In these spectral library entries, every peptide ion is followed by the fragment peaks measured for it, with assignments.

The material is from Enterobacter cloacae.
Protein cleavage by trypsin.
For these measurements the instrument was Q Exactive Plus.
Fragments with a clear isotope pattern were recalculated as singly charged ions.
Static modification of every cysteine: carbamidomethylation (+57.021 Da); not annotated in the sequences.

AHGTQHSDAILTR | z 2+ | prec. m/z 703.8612
110.072	51	imm(H)
129.103	29	?
136.088	15	?
166.062	26	?
175.120	65	y1
181.109	73	a2
192.077	79	?
195.089	16	internal HG
199.182	21	internal IL-CO
209.104	326	b2
218.152	18	?
227.177	21	internal IL
259.142	18	y2-NH3
266.126	72	b3
276.169	30	y2
313.153	24	?
319.199	62	?
349.165	18	b4-H2O
355.201	22	?
367.175	41	b4
367.236	17	?
372.228	14	y3-NH3
384.200	17	?
389.253	39	y3
390.241	34	?
426.239	32	?
444.250	19	?
456.752	30	y8++
458.303	15	?
460.200	18	?
468.286	17	?
477.273	103	?
486.293	15	?
495.233	60	b5
511.777	15	y9-H2O++
512.272	15	y9-NH3++
539.325	18	?
557.334	14	?
573.374	170	y5
586.506	19	?
590.356	14	?
604.290	19	?
632.296	32	b6
659.337	31	y12-H2O++
661.508	14	?
685.436	42	?
688.401	48	y6
692.124	19	?
775.432	194	y7
834.357	45	b8
905.383	15	b9
912.493	280	y8
1018.475	45	b10
1023.530	25	y9-NH3
1040.555	91	y9
1141.602	92	y10
1180.614	75	y11-H2O
1180.625	21	?
1198.623	720	y11
1335.683	295	y12
1353.672	76	?
1371.680	579	?
1388.705	210	?
1406.717	999	precursor
Certainty: very high

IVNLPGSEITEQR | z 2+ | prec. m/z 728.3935
175.119	18	y1
185.165	82	a2
186.124	75	internal VN-CO
200.140	68	internal NL-CO
213.160	92	b2
214.119	79	internal VN
228.135	23	internal NL
303.178	36	y2
327.203	383	b3
341.219	14	?
343.162	37	?
355.198	12	internal LPGS
395.267	10	?
412.293	36	a4
440.288	30	b4
533.270	17	y4
646.352	26	y5
775.395	18	y6
819.397	24	?
841.519	39	?
862.429	21	y7
884.524	43	?
890.438	17	?
919.448	62	y8
956.494	14	?
998.490	24	y9-H2O
999.506	28	?
1016.502	999	y9
1112.630	11	?
1129.587	59	y10
1198.670	17	?
1226.611	11	y11-NH3
1243.630	102	y11
Certainty: very high

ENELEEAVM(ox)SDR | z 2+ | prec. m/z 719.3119
102.056	231	a1
110.072	124	?
120.081	181	?
127.087	116	?
129.103	165	?
136.076	490	?
147.113	76	?
171.113	182	?
175.120	275	y1
181.062	56	?
181.097	142	?
187.071	56	?
201.123	63	?
226.083	302	b2-H2O
243.133	157	?
244.093	240	b2
275.104	56	?
292.129	90	?
300.156	521	internal EAV
310.160	94	?
327.130	106	?
338.099	174	?
355.124	466	b3-H2O
373.136	292	b3
377.179	130	y3
399.225	95	?
405.177	66	?
413.240	122	?
423.187	67	?
425.214	67	?
451.183	84	?
460.216	68	y4-CH4SO
468.209	131	b4-H2O
524.215	223	y4
559.289	97	y5-CH4SO
623.283	227	y5
625.295	200	?
630.323	136	y6-CH4SO
694.321	327	y6
706.289	69	?
740.323	65	?
741.342	56	?
759.364	310	y7-CH4SO
805.347	63	y7-H2O
823.362	510	y7
854.366	280	?
870.395	57	?
888.405	447	y8-CH4SO
906.415	91	?
925.401	999	?
934.398	78	y8-H2O
952.406	658	y8
1001.492	234	y9-CH4SO
1024.470	502	?
1035.452	148	?
1065.489	300	y9
1130.542	61	y10-CH4SO
1137.556	81	?
1138.542	68	?
1172.517	220	?
1194.533	76	y10
1323.608	92	?
1435.649	69	?
1863.825	131	?
Certainty: very high

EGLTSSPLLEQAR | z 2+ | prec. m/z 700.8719
110.072	16	?
120.081	83	?
129.066	12	?
129.103	45	?
136.076	20	?
169.061	43	b2-H2O
171.077	32	internal TS-H2O
171.113	13	internal GL
175.119	58	y1
176.107	30	?
186.088	35	?
187.072	163	b2
187.144	22	internal LT-CO
189.087	16	internal TS
197.129	18	internal LT-H2O
200.140	18	?
211.145	15	internal PL
215.140	38	internal LT
217.082	18	?
221.128	36	?
228.134	13	?
246.156	22	y2
249.125	17	?
254.150	80	?
258.109	17	internal EQ
272.161	38	a3
282.145	57	b3-H2O
300.156	66	b3
346.141	28	?
355.198	29	?
364.151	54	?
365.188	50	?
374.215	60	y3
383.193	168	b4-H2O
401.204	34	b4
419.196	16	?
434.205	33	?
435.198	16	?
452.214	44	?
470.225	22	b5-H2O
503.260	108	y4
521.236	20	?
522.225	17	?
539.246	27	?
540.229	16	?
557.261	18	b6-H2O
616.342	109	y5
675.379	106	?
729.425	50	y6
790.404	61	?
791.409	105	?
809.452	22	y7-NH3
826.479	999	y7
895.500	32	y8-H2O
903.491	25	?
904.495	59	?
913.511	405	y8
964.517	51	?
982.530	25	y9-H2O
1000.543	495	y9
1035.536	38	?
1065.566	16	?
1101.589	369	y10
1150.555	91	?
Certainty: very high